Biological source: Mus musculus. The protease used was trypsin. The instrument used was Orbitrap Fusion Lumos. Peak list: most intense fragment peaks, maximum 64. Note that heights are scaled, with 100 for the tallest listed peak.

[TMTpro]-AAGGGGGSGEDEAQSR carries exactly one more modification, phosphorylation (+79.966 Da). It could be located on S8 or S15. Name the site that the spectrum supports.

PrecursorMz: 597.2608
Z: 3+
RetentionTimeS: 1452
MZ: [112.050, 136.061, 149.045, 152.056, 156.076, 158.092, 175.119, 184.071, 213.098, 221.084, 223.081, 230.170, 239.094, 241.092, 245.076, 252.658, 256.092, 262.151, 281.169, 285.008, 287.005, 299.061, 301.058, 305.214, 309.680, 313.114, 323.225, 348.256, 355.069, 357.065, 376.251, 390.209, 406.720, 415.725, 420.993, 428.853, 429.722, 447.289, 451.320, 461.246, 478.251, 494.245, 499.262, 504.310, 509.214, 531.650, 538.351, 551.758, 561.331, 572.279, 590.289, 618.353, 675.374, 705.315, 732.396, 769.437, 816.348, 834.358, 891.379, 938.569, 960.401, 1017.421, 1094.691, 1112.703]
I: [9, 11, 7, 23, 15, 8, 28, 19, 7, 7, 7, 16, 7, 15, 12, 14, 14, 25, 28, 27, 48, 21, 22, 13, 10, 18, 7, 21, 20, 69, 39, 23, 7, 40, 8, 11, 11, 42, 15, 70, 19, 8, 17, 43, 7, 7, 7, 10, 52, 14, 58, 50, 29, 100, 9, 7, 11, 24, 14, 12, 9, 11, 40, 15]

S8, not S15, is consistent with y4 at 461.246, y5 at 590.289 and y6 at 705.315. S8 bears the modification, and the peptide is [TMTpro]-AAGGGGGS[Phospho]GEDEAQSR.

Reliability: very high
Fragment assignments: 175.119 -> y1; 262.151 -> y2; 390.209 -> y3; 461.246 -> y4; 590.289 -> y5; 705.315 -> y6; 834.358 -> y7; 891.379 -> y8; 376.251 -> b1; 447.289 -> b2; 504.310 -> b3; 561.331 -> b4; 618.353 -> b5; 675.374 -> b6; 732.396 -> b7; 158.092 -> y1-17; 572.279 -> y5-18; 816.348 -> y7-18; 960.401 -> y9-98; 1017.421 -> y10-98; 509.214 -> y10-98^2; 348.256 -> a1; 245.076 -> int(ED); 305.214 -> whole tag